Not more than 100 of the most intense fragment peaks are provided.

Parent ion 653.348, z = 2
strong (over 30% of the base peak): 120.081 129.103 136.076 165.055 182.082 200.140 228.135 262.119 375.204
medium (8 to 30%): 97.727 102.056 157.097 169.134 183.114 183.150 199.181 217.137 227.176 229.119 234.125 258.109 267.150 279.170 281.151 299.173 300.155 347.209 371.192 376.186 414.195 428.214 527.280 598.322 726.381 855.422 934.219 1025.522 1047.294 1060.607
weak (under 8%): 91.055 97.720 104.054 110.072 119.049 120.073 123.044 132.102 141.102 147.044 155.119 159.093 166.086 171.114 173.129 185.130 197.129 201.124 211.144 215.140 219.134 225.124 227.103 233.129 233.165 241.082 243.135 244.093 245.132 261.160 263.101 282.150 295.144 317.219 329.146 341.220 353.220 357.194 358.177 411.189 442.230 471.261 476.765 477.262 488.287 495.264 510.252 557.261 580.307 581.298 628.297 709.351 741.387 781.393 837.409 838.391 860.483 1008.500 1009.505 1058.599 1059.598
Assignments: 182.082: y1, 200.140: a2, 136.076: immonium Y, 228.135: b2, 855.422: b8, 598.322: b6, 428.214: internal DLAQ, 281.151: y2, 414.195: b4, 102.056: immonium E, 300.155: internal IAD, 527.280: b5, 371.192: internal QEI, 299.173: b3, 726.381: b7, 1025.522: b10, 581.298: b6-NH3, 838.391: b8-NH3, 510.252: b5-NH3, 442.230: internal LAQE, 329.146: internal AQE, 1009.505: b10-NH3+i, 709.351: b7-NH3, 1008.500: b10-NH3, 282.150: b3-NH3, 837.409: b8-H2O
Top hit: NIADLAQEIGVY, probability 0.90
Modified residues: none | Monoisotopic mass: 1304.6612 Da | Share of listed intensity explained: 38% | Backbone bonds with an ion: 9 of 11 | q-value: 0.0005 | Species: Nematostella vectensis | Neutral mass: 1304.681 Da | Cleavage: one end was not made by the enzyme

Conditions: Source organism: Nematostella vectensis. Sample conditions: material: whole polyps (3 females pooled); strain: North Carolina population; treatment: control (20 °C, normal conditions). Digest: trypsin. Note that the data were acquired on Q Exactive with HCD fragmentation.